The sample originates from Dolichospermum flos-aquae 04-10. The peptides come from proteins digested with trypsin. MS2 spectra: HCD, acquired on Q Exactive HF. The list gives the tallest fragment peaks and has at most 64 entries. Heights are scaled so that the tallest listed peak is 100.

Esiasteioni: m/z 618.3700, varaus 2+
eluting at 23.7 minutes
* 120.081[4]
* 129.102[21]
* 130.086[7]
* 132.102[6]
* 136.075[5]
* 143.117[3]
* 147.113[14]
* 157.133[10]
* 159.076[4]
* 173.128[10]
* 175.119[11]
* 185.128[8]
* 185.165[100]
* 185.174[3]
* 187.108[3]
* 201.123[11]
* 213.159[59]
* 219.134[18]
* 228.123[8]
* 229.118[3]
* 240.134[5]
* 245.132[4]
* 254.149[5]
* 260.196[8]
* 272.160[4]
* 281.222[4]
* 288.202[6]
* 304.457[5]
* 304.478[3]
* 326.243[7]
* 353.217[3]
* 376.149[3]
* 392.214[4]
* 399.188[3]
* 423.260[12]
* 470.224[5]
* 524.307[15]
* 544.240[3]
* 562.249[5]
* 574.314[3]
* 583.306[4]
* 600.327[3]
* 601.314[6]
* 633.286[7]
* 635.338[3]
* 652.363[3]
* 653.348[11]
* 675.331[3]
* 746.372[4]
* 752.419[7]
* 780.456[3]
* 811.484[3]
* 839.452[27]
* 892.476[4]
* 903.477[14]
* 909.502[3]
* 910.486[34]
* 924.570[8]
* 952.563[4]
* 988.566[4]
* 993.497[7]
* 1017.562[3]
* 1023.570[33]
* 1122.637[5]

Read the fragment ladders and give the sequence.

The precursor's neutral mass is 1234.725 Da, given m/z 618.3700 and charge 2+.

Start at 19.018 (water plus a proton) and follow the y series from the C-terminus:
y1 147.113: +128.095 = K
y2 260.196: +113.083 = L/I
y3 423.260: +163.064 = Y
y4 524.307: +101.047 = T
y5 653.348: +129.041 = E
y6 752.419: +99.071 = V
y7 839.452: +87.033 = S
y8 910.486: +71.034 = A
y9 1023.570: +113.084 = L/I
y10 1122.637: +99.067 = V
Beyond the last y ion, up to the whole peptide (MH+): 113.10 = L/I

The b ions, taken from the N-terminus, build up from a proton (1.007):
b2 213.159: +212.152 = a mass that would fit L/I + V
b3 326.243: +113.084 = L/I

The assignment is IVIASVETYLK, and calculation gives its mass as 1234.717 Da. These steps cannot tell L from I.

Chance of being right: 90%
Interpreted peaks: 129.102 is y1-H2O, 130.086 is y1-NH3, 136.075 is immonium Y, 147.113 is y1, 157.133 is internal IA-CO, 159.076 is internal AS, 185.128 is internal IA, 185.165 is a2, 187.108 is internal SV, 201.123 is internal VE-CO, 213.159 is b2, 229.118 is internal VE, 254.149 is internal IAS-H2O, 260.196 is y2, 272.160 is internal IAS, 326.243 is b3, 423.260 is y3, 524.307 is y4, 635.338 is y5-H2O, 653.348 is y5, 752.419 is y6, 839.452 is y7, 892.476 is y8-H2O, 910.486 is y8, 1023.570 is y9, 1122.637 is y10